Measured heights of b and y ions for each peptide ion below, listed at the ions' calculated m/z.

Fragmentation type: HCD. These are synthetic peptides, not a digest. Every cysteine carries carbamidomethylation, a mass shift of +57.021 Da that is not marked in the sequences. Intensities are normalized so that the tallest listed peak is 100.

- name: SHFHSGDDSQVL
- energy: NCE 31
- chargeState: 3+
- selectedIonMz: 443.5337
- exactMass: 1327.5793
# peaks
132.102 <100> [y1];
442.170 <89> [b8++];
485.686 <49> [b9++];
225.098 <36> [b2];
883.333 <26> [b8];
509.226 <19> [b4];
970.365 <18> [b9];
549.715 <16> [b10++];
1098.424 <15> [b10];
372.167 <15> [b3];
384.657 <14> [b7++];
768.306 <12> [b7];
596.258 <10> [b5]

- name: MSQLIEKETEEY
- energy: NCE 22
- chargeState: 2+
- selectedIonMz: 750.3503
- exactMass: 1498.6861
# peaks
659.813 <100> [b11++];
927.394 <68> [y7];
460.222 <68> [b4];
1040.478 <58> [y8];
182.081 <52> [y1];
1189.577 <46> [b10];
347.138 <45> [b3];
573.307 <43> [b5];
311.124 <32> [y2];
1153.562 <31> [y9];
1318.620 <28> [b11];
595.292 <27> [b10++];
798.352 <26> [y6];
1060.534 <21> [b9];
702.349 <20> [b6];
641.314 <19> [y10++];
959.487 <17> [b8];
440.166 <10> [y3];
219.080 <9> [b2];
541.214 <8> [y4];
530.771 <6> [b9++];
684.830 <6> [y11++];
1368.653 <6> [y11];
830.444 <4> [b7];
1281.621 <4> [y10];
670.257 <4> [y5];
577.285 <3> [y9++];
480.247 <1> [b8++];
415.726 <1> [b7++]

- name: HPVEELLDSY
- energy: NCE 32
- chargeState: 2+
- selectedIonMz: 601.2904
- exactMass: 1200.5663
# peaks
182.081 <100> [y1];
705.357 <90> [b6];
269.113 <62> [y2];
592.273 <47> [b5];
933.468 <43> [b8];
818.441 <34> [b7];
235.119 <32> [b2];
1020.500 <15> [b9];
463.230 <9> [b4];
334.187 <8> [b3];
384.140 <6> [y3];
353.182 <5> [b6++]

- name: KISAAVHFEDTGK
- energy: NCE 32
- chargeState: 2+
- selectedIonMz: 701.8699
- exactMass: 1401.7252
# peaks
1161.553 <100> [y11];
833.379 <62> [y7];
305.182 <43> [y3];
696.320 <34> [y6];
1274.638 <25> [y12];
1098.558 <25> [b10];
932.447 <24> [y8];
1003.484 <23> [y9];
204.134 <21> [y2];
581.280 <20> [y11++];
1074.521 <16> [y10];
420.209 <16> [y4];
147.113 <15> [y1];
549.251 <14> [y5];
637.822 <13> [y12++];
854.488 <12> [b8];
242.186 <12> [b2];
570.361 <11> [b6];
707.420 <10> [b7];
471.293 <8> [b5];
628.817 <7> [b12++];
1256.627 <7> [b12];
1199.605 <5> [b11];
549.783 <5> [b10++];
502.246 <4> [y9++]

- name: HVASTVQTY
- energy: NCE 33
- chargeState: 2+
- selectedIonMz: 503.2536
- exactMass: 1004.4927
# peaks
182.081 <100> [y1];
283.129 <81> [y2];
496.251 <72> [b5];
595.320 <72> [b6];
237.135 <68> [b2];
723.378 <48> [b7];
308.172 <21> [b3];
395.204 <13> [b4];
824.426 <8> [b8];
412.717 <6> [b8++];
298.164 <5> [b6++];
411.187 <3> [y3]

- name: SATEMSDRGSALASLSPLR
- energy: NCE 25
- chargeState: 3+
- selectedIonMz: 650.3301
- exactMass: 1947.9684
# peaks
672.404 <100> [y6];
472.288 <79> [y4];
743.441 <79> [y7];
780.912 <68> [y15++];
671.875 <64> [y13++];
895.957 <59> [y17++];
1093.458 <52> [b11];
585.372 <40> [y5];
715.392 <36> [y14++];
845.433 <27> [y16++];
159.076 <26> [b2];
385.256 <24> [y3];
547.233 <24> [b11++];
639.293 <22> [b13++];
603.775 <21> [b12++];
175.119 <20> [y1];
856.525 <17> [y8];
1206.542 <14> [b12];
739.351 <10> [b15++];
260.124 <10> [b3]

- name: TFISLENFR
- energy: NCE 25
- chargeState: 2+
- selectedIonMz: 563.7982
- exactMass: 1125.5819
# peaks
765.389 <100> [y6];
878.473 <91> [y7];
249.123 <88> [b2];
565.273 <21> [y4];
678.357 <19> [y5];
439.740 <16> [y7++];
362.207 <12> [b3];
322.187 <6> [y2];
436.230 <6> [y3];
449.239 <5> [b4];
513.274 <2> [y8++];
175.119 <2> [y1];
1025.542 <1> [y8];
339.682 <1> [y5++];
562.324 <1> [b5];
805.409 <1> [b7];
691.366 <1> [b6];
383.198 <1> [y6++]

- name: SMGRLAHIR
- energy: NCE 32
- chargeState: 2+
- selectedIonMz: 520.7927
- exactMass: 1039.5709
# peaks
175.119 <100> [y1];
753.382 <53> [b7];
377.195 <37> [b7++];
609.383 <33> [y5];
866.466 <32> [b8];
496.299 <23> [y4];
432.202 <16> [b4];
425.262 <13> [y3];
219.080 <12> [b2];
616.324 <11> [b6];
433.737 <9> [b8++];
288.203 <9> [y2];
411.756 <8> [y7++];
383.246 <3> [y6++];
477.277 <3> [y8++];
545.286 <2> [b5];
276.101 <2> [b3];
822.506 <2> [y7];
305.195 <1> [y5++]